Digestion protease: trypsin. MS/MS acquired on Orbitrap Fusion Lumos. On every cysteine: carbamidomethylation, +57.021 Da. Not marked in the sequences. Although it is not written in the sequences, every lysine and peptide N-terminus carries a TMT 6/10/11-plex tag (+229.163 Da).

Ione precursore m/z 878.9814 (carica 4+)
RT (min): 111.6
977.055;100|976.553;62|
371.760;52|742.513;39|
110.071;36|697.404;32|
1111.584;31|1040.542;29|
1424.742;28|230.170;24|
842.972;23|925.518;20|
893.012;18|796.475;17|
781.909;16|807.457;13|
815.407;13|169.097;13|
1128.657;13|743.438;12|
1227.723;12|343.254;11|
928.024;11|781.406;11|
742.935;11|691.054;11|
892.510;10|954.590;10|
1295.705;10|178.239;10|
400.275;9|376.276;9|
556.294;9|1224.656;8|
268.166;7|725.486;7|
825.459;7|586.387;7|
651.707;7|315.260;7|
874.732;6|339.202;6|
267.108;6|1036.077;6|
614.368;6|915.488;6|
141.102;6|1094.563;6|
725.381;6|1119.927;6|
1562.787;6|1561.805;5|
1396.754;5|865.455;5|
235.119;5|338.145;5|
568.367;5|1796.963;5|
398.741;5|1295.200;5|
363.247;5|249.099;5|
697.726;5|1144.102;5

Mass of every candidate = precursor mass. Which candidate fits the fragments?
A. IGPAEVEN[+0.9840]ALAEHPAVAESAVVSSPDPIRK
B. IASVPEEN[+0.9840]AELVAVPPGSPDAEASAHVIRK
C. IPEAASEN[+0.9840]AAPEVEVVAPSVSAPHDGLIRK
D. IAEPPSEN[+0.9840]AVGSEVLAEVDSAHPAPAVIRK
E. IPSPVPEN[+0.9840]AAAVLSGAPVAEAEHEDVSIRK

It's A: IGPAEVEN[+0.9840]ALAEHPAVAESAVVSSPDPIRK.

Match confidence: confident, 99%
Explained peaks:
977.055,y17 2+ isotope
976.553,y17 2+
371.760,y4 2+
742.513,y4
110.071,immonium H
697.404,b5
1111.584,b9
1040.542,b8
1424.742,b12
230.170,intact tag
842.972,y14 2+
925.518,b7
893.012,y15 2+ isotope
796.475,b6
781.909,b13 2+ isotope
807.457,y13 2+
169.097,int. PA
1128.657,y8
743.438,y12 2+ isotope
1227.723,y9
343.254,b1
928.024,y16 2+
781.406,b13 2+
742.935,y12 2+
892.510,y15 2+
954.590,y6
1295.705,b11
400.275,b2
376.276,y1
1224.656,b10
268.166,int. PAV
725.486,y4-NH3
315.260,a1
339.202,int. PAVA
267.108,int. EH
1036.077,y18-H2O 2+
614.368,y9 2+
141.102,int. PA-CO
1094.563,b9-NH3
1561.805,b13
1396.754,a12
865.455,b15 2+
235.119,int. HP
338.145,int. AEH
568.367,b4
363.247,y4-NH3 2+
249.099,int. EH-H2O